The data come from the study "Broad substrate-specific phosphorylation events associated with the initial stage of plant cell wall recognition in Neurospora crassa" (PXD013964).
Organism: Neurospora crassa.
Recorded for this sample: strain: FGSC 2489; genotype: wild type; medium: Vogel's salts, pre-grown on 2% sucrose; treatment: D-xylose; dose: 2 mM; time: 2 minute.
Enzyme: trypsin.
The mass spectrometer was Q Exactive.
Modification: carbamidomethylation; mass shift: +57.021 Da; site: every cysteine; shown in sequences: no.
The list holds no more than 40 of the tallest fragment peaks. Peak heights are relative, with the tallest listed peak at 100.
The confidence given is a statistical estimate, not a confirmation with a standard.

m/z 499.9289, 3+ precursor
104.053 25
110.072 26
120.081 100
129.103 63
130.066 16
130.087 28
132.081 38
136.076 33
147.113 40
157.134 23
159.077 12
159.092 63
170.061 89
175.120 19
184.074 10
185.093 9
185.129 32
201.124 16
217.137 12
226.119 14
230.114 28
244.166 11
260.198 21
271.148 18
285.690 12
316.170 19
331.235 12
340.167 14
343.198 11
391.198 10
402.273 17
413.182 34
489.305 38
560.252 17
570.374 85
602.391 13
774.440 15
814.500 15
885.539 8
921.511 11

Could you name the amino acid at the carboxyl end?
That is lysine (K).

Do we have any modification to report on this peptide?
No modifications to list.

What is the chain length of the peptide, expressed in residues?
13 residues long.

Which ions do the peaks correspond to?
{"120.081": "immonium F", "129.103": "y1-H2O", "130.087": "y1-NH3", "147.113": "y1", "159.092": "immonium W", "230.114": "int. SAA", "260.198": "y2", "331.235": "y3", "343.198": "int. LSAA", "391.198": "int. DKF", "402.273": "y4", "413.182": "b3-NH3", "489.305": "y5", "560.252": "b4-NH3", "602.391": "y6", "774.440": "y8", "921.511": "y9"}

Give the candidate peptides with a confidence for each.
* WDKFFGDLSAAIK: 0.99

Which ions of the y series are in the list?
y1, y2, y3, y4, y5, y6, y8 and y9.

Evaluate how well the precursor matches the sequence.
Theory gives m/z 499.9294; the error is then -1.0 ppm.